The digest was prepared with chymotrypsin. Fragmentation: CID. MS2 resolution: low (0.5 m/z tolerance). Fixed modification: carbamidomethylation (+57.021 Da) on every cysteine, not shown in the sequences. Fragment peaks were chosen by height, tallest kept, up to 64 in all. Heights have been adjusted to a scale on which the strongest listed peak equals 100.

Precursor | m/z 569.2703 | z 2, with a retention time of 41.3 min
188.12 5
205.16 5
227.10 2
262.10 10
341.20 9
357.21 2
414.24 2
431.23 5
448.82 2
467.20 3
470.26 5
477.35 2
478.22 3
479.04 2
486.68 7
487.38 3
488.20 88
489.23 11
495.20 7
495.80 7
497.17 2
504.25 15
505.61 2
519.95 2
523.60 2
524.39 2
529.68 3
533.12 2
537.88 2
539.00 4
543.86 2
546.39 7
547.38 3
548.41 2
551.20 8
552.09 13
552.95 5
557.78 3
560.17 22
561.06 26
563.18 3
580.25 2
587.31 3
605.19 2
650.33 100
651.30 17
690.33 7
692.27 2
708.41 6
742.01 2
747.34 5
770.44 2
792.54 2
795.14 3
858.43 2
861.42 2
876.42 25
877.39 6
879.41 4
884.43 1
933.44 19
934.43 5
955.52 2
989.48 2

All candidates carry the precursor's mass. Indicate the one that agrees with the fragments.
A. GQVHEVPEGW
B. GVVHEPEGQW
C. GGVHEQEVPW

A; GQVHEVPEGW. Looking at matched b and y ions, we get 10 for A, 4 for B and 3 for C.

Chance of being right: 99%
Peak identities:
  650.33 b6
  488.20 y4
  876.42 b8
  560.17 prec-H2O++
  933.44 b9
  651.30 b6 M+1
  489.23 y4 M+1
  262.10 y2
  551.20 b5
  877.39 b8 M+1
  205.16 y1
  470.26 y4-H2O
  188.12 y1-NH3
  747.34 b7
  587.31 y5
  858.43 b8-H2O